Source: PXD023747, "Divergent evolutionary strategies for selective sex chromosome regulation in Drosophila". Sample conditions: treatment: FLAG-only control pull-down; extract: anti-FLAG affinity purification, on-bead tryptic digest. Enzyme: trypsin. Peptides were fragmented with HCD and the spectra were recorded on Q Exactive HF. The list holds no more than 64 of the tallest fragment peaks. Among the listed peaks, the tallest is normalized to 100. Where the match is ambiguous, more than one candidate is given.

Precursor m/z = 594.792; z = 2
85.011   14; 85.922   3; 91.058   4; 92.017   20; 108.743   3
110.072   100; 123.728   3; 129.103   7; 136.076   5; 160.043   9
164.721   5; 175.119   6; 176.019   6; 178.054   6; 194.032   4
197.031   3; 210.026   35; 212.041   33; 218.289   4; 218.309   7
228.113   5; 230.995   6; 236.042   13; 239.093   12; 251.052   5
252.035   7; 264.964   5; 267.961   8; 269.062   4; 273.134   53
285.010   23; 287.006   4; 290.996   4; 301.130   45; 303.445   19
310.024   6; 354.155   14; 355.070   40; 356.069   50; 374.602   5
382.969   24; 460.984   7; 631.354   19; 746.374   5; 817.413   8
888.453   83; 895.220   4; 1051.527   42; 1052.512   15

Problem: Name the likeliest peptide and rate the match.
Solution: HYAADQINTR (99%)

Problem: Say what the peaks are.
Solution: immonium H 110.072 | immonium Y 136.076 | y1+ 175.119 | a2+ 273.134 | b2+ 301.130 | b3-H2O+ 354.155 | y5+ 631.354 | y6+ 746.374 | y7+ 817.413 | y8+ 888.453 | y9+ 1051.527

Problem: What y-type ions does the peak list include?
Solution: y1, y5, y6, y7, y8 and y9.

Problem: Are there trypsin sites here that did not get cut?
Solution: None.

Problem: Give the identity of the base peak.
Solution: Identity of m/z 110.072: immonium H - the immonium ion of histidine.